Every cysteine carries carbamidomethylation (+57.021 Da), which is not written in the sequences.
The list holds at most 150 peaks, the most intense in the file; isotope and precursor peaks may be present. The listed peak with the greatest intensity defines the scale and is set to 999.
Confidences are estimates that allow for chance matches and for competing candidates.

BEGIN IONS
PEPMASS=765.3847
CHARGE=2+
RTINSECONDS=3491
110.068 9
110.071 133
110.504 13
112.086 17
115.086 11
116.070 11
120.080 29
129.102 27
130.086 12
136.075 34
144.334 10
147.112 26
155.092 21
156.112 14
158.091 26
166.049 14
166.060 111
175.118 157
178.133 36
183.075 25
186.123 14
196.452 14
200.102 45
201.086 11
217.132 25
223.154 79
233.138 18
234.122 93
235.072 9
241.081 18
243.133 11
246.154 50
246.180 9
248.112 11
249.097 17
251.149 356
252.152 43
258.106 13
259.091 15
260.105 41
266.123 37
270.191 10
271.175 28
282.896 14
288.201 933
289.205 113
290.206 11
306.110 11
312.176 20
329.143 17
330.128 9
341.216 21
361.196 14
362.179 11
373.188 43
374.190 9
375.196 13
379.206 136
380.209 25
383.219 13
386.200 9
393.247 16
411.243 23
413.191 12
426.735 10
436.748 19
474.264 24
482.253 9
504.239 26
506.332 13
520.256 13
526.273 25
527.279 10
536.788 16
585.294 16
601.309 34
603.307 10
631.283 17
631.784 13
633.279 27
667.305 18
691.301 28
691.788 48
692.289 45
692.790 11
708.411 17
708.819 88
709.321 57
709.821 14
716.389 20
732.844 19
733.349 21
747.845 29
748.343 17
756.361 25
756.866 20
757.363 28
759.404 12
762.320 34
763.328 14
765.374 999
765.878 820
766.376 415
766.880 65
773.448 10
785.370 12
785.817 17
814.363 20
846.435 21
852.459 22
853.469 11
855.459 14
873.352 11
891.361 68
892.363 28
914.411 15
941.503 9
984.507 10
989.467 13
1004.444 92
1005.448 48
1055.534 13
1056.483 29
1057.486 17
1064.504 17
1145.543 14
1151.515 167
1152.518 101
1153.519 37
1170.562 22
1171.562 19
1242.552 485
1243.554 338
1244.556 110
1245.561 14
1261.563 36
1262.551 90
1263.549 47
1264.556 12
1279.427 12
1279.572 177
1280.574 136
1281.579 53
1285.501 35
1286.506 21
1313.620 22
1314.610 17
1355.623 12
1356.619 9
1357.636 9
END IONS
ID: AQEEAERLEADLR
Posterior probability: 99%
Calculated mass: 1528.7481 Da | Precursor mass error: +4.4 ppm | Share of listed intensity explained: 56% | Backbone bonds with an ion: 9 of 12 | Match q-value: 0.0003 | From protein: Moesin a (MSN, A0A671WQX7) | Species: Sparus aurata | Residues whose order the peaks leave open: A1-Q2, A5-E6, A10-D11
Annotated peaks: 175.118 y1+ +R; 288.201 y2+ +L; 474.264 y4+ +AD; 603.307 y5+ +E; 716.389 y6+ +L; 436.748 y7++ +R; 536.788 y9++ +AE; 601.309 y10++ +E; 200.102 b2+ +AQ; 329.143 b3+ +E; 814.363 b7+; 1056.483 b9+ +LE; 1242.552 b11+ +AD; 158.091 y1-NH3+; 270.191 y2-H2O+; 271.175 y2-NH3+; 386.200 y3-NH3+; 585.294 y5-H2O+; 855.459 y7-NH3+; 984.507 y8-NH3+; 1055.534 y9-NH3+; 1313.620 y11-NH3+; 183.075 b2-NH3+; 765.374 precursor++; 330.128 internal EEA; 112.086 R-NH3 immonium; 289.205 y2+ isotope; 290.206 y2+ 2nd isotope; 765.878 precursor++ isotope; 766.376 precursor++ 2nd isotope; 766.880 precursor++ 3rd isotope; 1057.486 b9+ isotope; 1243.554 b11+ isotope; 1244.556 b11+ 2nd isotope; 1245.561 b11+ 3rd isotope
Probably mixed in: LHQFLEEEEEAR (2+), giving 246.154 y2+; 251.149 b2+; 375.196 y3+; 379.206 b3+; 504.239 y4+; 526.273 b4+; 633.279 y5+; 762.320 y6+; 891.361 y7+; 1004.444 y8+; 1151.515 y9+; 1279.572 y10+

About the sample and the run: Sample organism: Sparus aurata. The sample: material: skin mucus; treatment: repeated net-handling. The proteins underwent trypsin digestion. Tandem mass spectra were obtained on Q Exactive.